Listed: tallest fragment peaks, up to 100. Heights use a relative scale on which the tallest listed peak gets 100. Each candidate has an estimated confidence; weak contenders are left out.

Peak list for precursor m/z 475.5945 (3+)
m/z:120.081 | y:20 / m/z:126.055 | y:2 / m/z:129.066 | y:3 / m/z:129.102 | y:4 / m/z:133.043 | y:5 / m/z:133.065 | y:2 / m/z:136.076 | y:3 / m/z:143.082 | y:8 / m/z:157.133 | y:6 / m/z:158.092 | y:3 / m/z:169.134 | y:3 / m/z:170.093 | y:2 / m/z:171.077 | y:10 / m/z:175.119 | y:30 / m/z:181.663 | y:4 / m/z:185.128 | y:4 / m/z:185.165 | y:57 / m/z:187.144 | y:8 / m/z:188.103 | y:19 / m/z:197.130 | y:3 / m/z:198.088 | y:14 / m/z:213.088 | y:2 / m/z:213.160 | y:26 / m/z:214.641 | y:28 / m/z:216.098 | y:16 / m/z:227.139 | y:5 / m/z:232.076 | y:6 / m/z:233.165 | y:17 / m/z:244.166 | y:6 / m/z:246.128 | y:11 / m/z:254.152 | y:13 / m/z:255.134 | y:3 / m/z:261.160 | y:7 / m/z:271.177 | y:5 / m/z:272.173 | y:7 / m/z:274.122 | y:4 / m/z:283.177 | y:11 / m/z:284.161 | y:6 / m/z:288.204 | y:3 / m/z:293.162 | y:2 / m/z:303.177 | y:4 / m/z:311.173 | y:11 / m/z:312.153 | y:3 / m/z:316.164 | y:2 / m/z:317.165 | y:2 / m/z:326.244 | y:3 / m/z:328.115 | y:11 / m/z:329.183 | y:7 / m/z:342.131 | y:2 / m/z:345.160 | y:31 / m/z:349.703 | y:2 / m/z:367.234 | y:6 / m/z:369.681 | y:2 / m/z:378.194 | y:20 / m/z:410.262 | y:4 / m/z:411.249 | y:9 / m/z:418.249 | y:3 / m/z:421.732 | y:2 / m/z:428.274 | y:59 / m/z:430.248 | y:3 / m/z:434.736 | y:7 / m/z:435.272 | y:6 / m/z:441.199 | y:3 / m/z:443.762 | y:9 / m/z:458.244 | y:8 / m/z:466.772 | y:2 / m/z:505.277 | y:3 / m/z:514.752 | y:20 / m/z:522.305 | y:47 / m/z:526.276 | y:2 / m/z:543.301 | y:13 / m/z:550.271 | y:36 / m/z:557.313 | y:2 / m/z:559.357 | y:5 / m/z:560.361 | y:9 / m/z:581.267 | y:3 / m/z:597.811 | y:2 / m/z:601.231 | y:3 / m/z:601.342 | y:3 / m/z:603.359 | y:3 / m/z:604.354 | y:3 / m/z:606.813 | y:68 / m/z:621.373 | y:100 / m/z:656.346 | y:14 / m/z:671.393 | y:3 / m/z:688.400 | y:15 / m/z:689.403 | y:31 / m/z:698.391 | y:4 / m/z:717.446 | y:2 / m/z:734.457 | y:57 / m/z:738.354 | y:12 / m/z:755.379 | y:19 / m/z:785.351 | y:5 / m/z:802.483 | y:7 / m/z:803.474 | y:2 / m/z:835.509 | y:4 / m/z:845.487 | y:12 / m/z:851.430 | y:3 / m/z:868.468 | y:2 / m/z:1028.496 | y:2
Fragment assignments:
175.119 → y1 +R
428.274 → y3 +PR
214.641 → y3++
543.301 → y4 +D
755.379 → y6 +PD
378.194 → y6++
868.468 → y7 +L
434.736 → y7++
1028.496 → y8 +C(+57.02)
514.752 → y8++
550.271 → y9++ +A
606.813 → y10++ +L
656.346 → y11++ +V
213.160 → b2 +IV
326.244 → b3 +L
557.313 → b5 +AC(+57.02)
158.092 → y1-NH3
410.262 → y3-H2O
411.249 → y3-NH3
526.276 → y4-NH3
738.354 → y6-NH3
369.681 → y6-NH3++
597.811 → y10-H2O++
185.165 → a2
328.115 → PDD internal
345.160 → LAC(+57.02) internal
441.199 → LPDD internal
458.244 → LAC(+57.02)L internal
581.267 → PDDPR internal
133.043 → Imm-C(cam)
Candidates: {"IVLAC(+57.02)LPDDPRR": "99%"}
Precursor error: +0.8 ppm | Intensity explained: 45% | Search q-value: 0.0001 | From protein: Decaprenylphosphoryl-2-keto-beta-D-erythro-pentose reductase (dprE2, P9WGS9) | Location: 37-48 | Organism: Mycobacterium tuberculosis | Order not shown by the fragments: P7-D8, P10-R11

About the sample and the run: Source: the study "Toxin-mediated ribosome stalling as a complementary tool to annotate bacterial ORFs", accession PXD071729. This one is from Mycobacterium tuberculosis H37Rv. Protease used: trypsin. These spectra were measured on Orbitrap Eclipse.